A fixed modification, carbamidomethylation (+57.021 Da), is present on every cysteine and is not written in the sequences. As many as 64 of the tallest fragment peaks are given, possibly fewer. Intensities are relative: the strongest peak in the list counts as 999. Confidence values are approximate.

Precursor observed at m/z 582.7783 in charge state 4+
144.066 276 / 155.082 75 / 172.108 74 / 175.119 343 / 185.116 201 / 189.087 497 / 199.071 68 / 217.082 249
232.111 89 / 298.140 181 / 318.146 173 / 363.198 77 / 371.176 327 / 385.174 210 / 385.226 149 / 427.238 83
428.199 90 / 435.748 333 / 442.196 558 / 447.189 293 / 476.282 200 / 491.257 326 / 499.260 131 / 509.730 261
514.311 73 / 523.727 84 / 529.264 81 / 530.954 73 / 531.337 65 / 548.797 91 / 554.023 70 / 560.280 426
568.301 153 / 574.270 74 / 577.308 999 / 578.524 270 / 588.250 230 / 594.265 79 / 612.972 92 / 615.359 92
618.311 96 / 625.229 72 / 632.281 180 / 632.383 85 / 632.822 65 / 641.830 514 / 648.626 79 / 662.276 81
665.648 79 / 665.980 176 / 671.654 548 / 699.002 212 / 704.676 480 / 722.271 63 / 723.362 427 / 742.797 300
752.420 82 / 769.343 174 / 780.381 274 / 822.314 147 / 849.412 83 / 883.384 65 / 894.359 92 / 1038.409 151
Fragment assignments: [(577.308, "y10++"), (442.196, "b7++"), (671.654, "y16+++"), (641.830, "y11++"), (189.087, "a2+"), (704.676, "y17+++"), (723.362, "y12++"), (175.119, "y1+"), (435.748, "y7++"), (447.189, "YEGP internal"), (780.381, "y13++"), (578.524, "precursor-NH3++++"), (217.082, "b2+"), (588.250, "b9++"), (385.174, "b6++"), (298.140, "b3-H2O+"), (632.281, "b5+"), (769.343, "b6+"), (568.301, "y10-H2O++"), (385.226, "y6++"), (618.311, "y15+++"), (615.359, "y5-NH3+"), (548.797, "y9++"), (632.383, "y5+"), (523.727, "b8++"), (427.238, "y7-NH3++"), (752.420, "y6-NH3+"), (155.082, "GP internal"), (514.311, "y4-NH3+"), (554.023, "y18++++"), (199.071, "b2-H2O+"), (883.384, "b7+"), (531.337, "y4+"), (632.822, "y11-H2O++")]
Peptide call: DTVCRHNYEGPETHTSLRR (0.99)
Modified residues: only the fixed ones | Mass error: +0.7 ppm | Share of listed intensity explained: 64% | Cleavages seen: 15 of 18 | Precursor neutral mass: 2327.084 Da | Residues the ladder does not order: P11-E12, S16-R18

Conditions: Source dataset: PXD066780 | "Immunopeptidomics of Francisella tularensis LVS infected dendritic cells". The peptides went into the measurement without being digested by a protease. Acquisition instrument: Q Exactive.